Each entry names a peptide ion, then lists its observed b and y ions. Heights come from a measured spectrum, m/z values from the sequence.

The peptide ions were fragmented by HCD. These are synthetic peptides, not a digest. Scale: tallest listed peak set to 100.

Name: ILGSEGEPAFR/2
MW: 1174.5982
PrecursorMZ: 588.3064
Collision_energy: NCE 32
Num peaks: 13
175.119 5 y1
227.175 24 b2
284.197 6 b3
322.187 1 y2
371.229 1 b4
490.277 35 y4
531.764 3 y10^2
619.320 4 y5
676.341 27 y6
805.384 12 y7
892.416 12 y8
949.437 100 y9
1062.521 12 y10

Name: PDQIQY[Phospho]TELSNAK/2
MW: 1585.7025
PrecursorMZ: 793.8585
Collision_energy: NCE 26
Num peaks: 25
147.113 11 y1
213.087 21 b2
218.150 11 y2
332.193 13 y3
341.146 100 b3
419.225 35 y4
454.230 53 b4
532.309 16 y5
567.247 11 y9^2
582.288 23 b5
623.789 4 y10^2
661.352 12 y6
687.819 17 y11^2
745.332 15 y12^2
762.399 33 y7
825.318 16 b6
926.366 5 b7
1005.429 59 y8
1055.408 16 b8
1133.487 73 y9
1168.492 16 b9
1246.572 50 y10
1374.630 3 y11
1440.604 3 b12
1489.657 6 y12

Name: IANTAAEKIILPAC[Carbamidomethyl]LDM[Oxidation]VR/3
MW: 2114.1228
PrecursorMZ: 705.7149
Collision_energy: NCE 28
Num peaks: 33
175.119 3 y1
185.128 10 b2
299.171 5 b3
400.219 5 b4
405.186 4 y6^2
421.223 5 y3
456.761 7 b9^2
471.256 5 b5
489.231 92 y8^2
513.303 5 b10^2
536.250 10 y4
542.293 3 b6
545.773 12 y9^2
649.334 12 y5
671.336 5 b7
722.904 1 y12^2
787.426 2 y13^2
799.431 13 b8
809.364 24 y6
822.944 8 y14^2
858.463 9 y15^2
880.402 17 y7
908.987 6 y16^2
912.515 33 b9
966.008 15 y17^2
977.454 100 y8
1001.527 10 y18^2
1025.599 36 b10
1090.538 14 y9
1138.683 24 b11
1203.622 7 y10
1306.773 1 b13
1316.707 3 y11

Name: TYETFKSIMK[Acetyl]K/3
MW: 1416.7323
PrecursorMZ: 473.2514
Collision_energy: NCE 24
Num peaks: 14
147.113 3 y1
265.118 16 b2
317.218 5 y2
388.739 1 y6^2
394.161 1 b3
448.259 7 y3
462.273 6 y7^2
512.797 23 y8^2
561.343 1 y4
577.318 100 y9^2
648.375 12 y5
658.850 45 y10^2
776.470 4 y6
923.538 2 y7

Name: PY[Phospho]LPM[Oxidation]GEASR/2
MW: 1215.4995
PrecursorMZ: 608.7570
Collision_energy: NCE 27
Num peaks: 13
175.119 20 y1
262.151 6 y2
333.188 10 y3
341.090 100 b2
382.174 5 y7^2
438.716 4 y8^2
454.174 81 b3
519.252 13 y5
698.262 7 b5
763.340 99 y7
876.424 27 y8
884.326 7 b7
1119.454 7 y9

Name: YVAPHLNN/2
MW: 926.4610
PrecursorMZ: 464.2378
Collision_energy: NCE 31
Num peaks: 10
133.061 12 y1
247.104 8 y2
263.139 56 b2
360.188 9 y3
497.247 80 y4
568.288 4 b5
594.299 78 y5
665.337 100 y6
764.405 23 y7
795.415 4 b7

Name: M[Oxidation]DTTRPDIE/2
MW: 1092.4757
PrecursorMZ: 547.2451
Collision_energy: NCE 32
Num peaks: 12
148.060 77 y1
261.145 16 y2
263.070 73 b2
364.117 11 b3
417.177 24 b7^2
473.224 27 y4
621.266 23 b5
629.325 28 y5
730.373 74 y6
831.421 100 y7
833.346 62 b7
946.430 67 b8

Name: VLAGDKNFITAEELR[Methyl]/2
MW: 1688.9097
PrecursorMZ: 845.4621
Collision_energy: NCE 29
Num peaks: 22
189.135 2 y1
213.160 7 b2
284.197 1 b3
302.219 5 y2
431.261 2 y3
456.245 2 b5
560.304 1 y4
584.340 2 b6
617.843 3 y10^2
631.341 3 y5
698.383 2 b7
703.867 3 y12^2
732.389 8 y6
739.386 11 y13^2
795.928 5 y14^2
845.473 100 y7
958.536 1 b9
992.541 7 y8
1106.584 11 y9
1234.679 3 y10
1406.727 2 y12
1477.765 2 y13

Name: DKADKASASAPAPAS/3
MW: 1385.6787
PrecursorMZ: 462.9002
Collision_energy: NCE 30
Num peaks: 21
106.050 33 y1
177.087 8 y2
244.129 9 b2
274.140 68 y3
315.166 8 b3
394.201 4 b8^2
430.193 11 b4
437.717 3 b9^2
473.235 50 b10^2
513.267 19 y6
521.762 53 b11^2
557.280 100 b12^2
558.288 13 b5
605.807 5 b13^2
629.325 3 b6
641.325 3 b14^2
787.394 5 b8
874.427 4 b9
945.464 39 b10
1042.516 3 b11
1113.553 8 b12